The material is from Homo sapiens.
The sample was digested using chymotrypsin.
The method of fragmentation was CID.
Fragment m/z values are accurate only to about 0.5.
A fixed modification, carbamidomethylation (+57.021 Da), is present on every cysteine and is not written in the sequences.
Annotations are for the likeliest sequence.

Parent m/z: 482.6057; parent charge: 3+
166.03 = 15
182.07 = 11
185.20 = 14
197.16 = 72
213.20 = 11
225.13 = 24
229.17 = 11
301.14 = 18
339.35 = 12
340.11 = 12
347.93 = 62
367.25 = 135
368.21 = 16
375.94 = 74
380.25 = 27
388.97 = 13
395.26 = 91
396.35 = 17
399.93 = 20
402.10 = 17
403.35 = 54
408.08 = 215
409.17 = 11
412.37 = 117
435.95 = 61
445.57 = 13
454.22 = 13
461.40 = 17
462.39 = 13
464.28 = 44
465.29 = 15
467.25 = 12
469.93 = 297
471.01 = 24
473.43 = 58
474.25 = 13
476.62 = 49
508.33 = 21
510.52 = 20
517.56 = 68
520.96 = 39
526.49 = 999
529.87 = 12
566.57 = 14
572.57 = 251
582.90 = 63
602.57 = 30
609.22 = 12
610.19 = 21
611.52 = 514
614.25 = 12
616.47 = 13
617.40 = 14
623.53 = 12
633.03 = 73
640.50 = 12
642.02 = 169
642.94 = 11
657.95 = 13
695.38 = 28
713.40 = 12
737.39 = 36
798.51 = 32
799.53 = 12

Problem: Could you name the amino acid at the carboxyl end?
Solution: That is tyrosine (Y).

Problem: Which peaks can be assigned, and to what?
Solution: 347.93 y5²⁺; 412.37 y6²⁺ +E; 469.93 y7²⁺ +D; 526.49 y8²⁺ +L; 582.90 y9²⁺ +L; 611.52 y10²⁺ +G; 408.08 y10³⁺; 225.13 b2 +(pyro)-QI; 395.26 b4 +GL; 508.33 b5 +L; 633.03 b11²⁺; 197.16 a2; 367.25 a4; 396.35 b4+i

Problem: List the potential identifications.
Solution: (pyro)-QIGLLDEKQKKY (near certain)

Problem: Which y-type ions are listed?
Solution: y5, y6, y7, y8, y9 and y10.